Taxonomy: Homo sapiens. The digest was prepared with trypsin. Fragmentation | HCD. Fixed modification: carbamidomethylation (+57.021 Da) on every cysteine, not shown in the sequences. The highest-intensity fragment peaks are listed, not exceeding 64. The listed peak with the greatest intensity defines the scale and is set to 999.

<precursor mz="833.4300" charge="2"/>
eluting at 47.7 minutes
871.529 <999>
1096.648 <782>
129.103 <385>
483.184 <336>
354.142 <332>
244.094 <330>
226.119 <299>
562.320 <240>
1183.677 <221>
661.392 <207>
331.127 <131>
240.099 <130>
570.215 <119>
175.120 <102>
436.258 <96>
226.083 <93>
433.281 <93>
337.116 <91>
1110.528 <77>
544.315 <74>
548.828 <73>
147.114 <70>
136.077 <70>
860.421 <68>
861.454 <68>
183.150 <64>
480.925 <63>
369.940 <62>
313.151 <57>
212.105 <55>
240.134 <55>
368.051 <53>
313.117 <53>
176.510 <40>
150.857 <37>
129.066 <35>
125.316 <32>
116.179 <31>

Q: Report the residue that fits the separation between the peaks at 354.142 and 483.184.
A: The gap equals 129.042 and corresponds to glutamate (E), which has a residue mass of 129.043.

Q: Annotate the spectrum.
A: 147.114: y1+ +K, 433.281: y4+ +TGK, 562.320: y5+ +E, 661.392: y6+ +V, 871.529: y8+ +PL, 436.258: y8++, 1096.648: y10+ +PQ, 548.828: y10++, 1183.677: y11+ +S, 240.099: b2+ +(pyro)-QQ, 354.142: b3+ +N, 483.184: b4+ +E, 570.215: b5+ +S, 129.103: y1-H2O+, 544.315: y5-H2O+, 337.116: b3-NH3+, 212.105: a2+, 226.083: internal-NE-H2O, 226.119: internal-PQ, 244.094: internal-NE, 313.117: internal-NES-H2O, 313.151: internal-SPQ, 331.127: internal-NES

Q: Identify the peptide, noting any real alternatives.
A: {"(pyro)-QQNESPQPLVETGKK": "99%"}

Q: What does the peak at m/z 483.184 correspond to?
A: That peak, m/z 483.184, is b4+: the first 4 residues (QQNE), charge 1+.

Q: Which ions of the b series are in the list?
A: b2, b3, b4 and b5.